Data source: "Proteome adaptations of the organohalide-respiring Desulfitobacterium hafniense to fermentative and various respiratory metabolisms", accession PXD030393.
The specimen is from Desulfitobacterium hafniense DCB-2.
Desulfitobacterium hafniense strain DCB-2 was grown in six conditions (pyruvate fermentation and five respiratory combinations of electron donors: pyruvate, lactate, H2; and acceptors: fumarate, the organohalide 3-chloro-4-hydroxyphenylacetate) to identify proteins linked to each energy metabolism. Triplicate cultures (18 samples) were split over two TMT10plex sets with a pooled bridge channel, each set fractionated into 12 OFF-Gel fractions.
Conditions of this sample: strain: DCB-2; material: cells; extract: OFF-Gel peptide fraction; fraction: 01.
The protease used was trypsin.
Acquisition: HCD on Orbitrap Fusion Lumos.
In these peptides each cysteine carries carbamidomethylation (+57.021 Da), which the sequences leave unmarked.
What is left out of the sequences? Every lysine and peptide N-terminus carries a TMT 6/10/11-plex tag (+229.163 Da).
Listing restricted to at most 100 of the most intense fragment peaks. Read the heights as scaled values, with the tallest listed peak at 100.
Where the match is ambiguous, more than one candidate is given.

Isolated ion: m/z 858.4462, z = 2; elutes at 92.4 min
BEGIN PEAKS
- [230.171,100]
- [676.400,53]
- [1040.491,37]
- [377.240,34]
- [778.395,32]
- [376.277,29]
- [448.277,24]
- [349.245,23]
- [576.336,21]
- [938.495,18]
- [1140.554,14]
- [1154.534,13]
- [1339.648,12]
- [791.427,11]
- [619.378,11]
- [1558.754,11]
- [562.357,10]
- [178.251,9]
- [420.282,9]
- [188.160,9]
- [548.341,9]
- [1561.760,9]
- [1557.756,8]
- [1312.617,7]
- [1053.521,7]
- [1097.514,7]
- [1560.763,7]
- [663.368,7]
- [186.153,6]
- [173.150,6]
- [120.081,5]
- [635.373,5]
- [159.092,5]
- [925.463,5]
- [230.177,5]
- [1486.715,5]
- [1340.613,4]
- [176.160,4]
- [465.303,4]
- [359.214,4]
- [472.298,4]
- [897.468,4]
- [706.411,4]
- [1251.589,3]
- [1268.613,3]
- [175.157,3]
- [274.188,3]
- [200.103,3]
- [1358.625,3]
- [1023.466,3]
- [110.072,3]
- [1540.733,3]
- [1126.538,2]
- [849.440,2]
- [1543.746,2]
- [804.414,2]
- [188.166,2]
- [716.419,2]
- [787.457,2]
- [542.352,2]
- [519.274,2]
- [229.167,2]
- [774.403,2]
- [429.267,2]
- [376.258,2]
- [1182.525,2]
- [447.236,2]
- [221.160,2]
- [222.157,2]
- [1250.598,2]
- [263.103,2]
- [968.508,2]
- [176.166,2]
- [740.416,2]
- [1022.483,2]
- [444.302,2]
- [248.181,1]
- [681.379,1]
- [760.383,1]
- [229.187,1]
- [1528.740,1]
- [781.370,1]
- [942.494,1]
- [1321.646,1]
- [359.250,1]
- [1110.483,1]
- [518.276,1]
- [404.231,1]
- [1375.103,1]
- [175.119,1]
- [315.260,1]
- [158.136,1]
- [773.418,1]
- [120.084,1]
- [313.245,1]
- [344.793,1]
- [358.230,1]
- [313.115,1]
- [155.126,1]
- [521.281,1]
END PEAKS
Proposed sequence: FAQSDFDGGWK
Probability: 0.99
PTMs: only the fixed ones
Formula: C74[13C]8H116N16[15N]2O22
Monoisotopic mass: 1714.8721 Da
Precursor error: +3.4 ppm
Taxon: Desulfitobacterium hafniense
Peptide ends: one end was not made by the enzyme
Fragment ions: 120.081 immonium F, 159.092 immonium W, 200.103 int AQ, 230.171 cleaved tag, 263.103 int DF, 349.245 a1, 359.250 y1-NH3, 376.277 y1, 377.240 b1, 420.282 a2, 448.277 b2, 548.341 a3, 562.357 y2, 576.336 b3, 619.378 y3, 635.373 a4, 663.368 b4, 676.400 y4, 760.383 b5-H2O, 773.418 y5-H2O, 774.403 y5-NH3, 778.395 b5, 791.427 y5, 849.440 prec-H2O^2, 897.468 a6, 925.463 b6, 938.495 y6, 1022.483 b7-H2O, 1023.466 b7-NH3, 1040.491 b7, 1053.521 y7, 1097.514 b8, 1126.538 a9, 1140.554 y8, 1154.534 b9, 1250.598 y9-H2O, 1251.589 y9-NH3, 1268.613 y9, 1312.617 a10, 1321.646 y10-H2O, 1339.648 y10, 1340.613 b10